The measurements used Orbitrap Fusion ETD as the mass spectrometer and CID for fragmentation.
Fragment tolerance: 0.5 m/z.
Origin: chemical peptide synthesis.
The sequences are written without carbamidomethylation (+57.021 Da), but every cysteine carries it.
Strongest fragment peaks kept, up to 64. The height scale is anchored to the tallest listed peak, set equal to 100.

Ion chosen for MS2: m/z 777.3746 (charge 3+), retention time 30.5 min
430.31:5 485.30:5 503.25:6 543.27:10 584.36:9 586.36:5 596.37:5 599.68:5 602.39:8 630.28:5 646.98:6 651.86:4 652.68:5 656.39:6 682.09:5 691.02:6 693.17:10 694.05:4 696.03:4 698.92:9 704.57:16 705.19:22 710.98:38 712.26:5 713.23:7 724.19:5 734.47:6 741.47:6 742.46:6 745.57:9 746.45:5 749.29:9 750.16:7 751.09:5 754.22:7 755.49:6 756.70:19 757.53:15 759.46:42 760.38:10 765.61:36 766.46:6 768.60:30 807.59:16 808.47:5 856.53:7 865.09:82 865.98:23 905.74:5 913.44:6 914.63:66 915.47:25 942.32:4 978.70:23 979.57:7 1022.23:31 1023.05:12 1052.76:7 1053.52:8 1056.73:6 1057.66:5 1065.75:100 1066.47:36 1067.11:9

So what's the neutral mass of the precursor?
Neutral mass = 3 × (m/z − 1.00728) = 2329.102 Da.

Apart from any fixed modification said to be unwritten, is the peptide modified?
No, nothing to report.

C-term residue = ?
The residue is lysine (K).

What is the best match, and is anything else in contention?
{"SLSSQVDTPIMTKSCVTSCTK": "99%"}

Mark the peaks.
- y(5), 596.37
- y(8), 942.32
- y(10)++, 586.36
- y(11)++, 651.86
- y(13)++, 756.70
- y(14)++, 807.59
- y(15)++, 865.09
- y(16)++, 914.63
- y(17)++, 978.70
- y(18)++, 1022.23
- y(19)++, 1065.75
- y(19)+++, 710.98
- b(5), 503.25
- b(6), 602.39
- y(9)-NH3, 1053.52
- b(5)-H2O, 485.30
- b(6)-H2O, 584.36